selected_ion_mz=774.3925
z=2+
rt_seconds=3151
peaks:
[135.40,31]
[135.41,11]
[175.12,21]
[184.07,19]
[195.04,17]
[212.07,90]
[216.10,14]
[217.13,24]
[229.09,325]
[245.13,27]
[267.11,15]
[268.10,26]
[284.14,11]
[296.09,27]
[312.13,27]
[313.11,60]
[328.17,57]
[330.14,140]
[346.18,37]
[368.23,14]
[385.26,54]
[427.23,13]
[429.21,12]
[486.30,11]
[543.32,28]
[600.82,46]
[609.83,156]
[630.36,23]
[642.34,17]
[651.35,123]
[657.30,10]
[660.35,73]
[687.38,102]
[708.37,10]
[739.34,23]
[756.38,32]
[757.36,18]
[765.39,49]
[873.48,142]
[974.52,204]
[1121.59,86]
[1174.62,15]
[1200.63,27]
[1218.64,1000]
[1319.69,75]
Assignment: NNTPFTVSGSGTPLR
Conf.: confident
Mods: none
Molecular formula: C66H106N20O23
Calculated mass: 1546.7740 Da
Error: -2.3 ppm
Matched intensity: 91%
Bonds covered: 11 of 14
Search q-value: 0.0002
Measured neutral mass: 1546.770 Da
Residues the ladder does not order: V7-S8, P13-L14
Fragment ions:
- 175.12: y1
- 385.26: y3
- 486.30: y4
- 543.32: y5
- 630.36: y6
- 687.38: y7
- 873.48: y9
- 974.52: y10
- 1121.59: y11
- 1218.64: y12
- 609.83: y12++
- 1319.69: y13
- 660.35: y13++
- 229.09: b2
- 330.14: b3
- 368.23: y3-NH3
- 1200.63: y12-H2O
- 600.82: y12-H2O++
- 651.35: y13-H2O++
- 708.37: y14-H2O++
- 212.07: b2-NH3
- 312.13: b3-H2O
- 313.11: b3-NH3
- 657.30: b6-H2O
- 765.39: p-H2O++
- 216.10: internal-NT
- 217.13: internal-PF-CO
- 245.13: internal-PF
- 328.17: internal-TPF-H2O
- 346.18: internal-TPF

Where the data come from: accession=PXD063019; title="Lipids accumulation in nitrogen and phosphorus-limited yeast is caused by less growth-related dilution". The study's record names Yarrowia lipolytica and Rhodotorula toruloides. Sample conditions: strain: IFO0880; material: cells; method: label-free data-dependent acquisition, Orbitrap Fusion Lumos. Protein cleavage by trypsin. Fragmentation by HCD.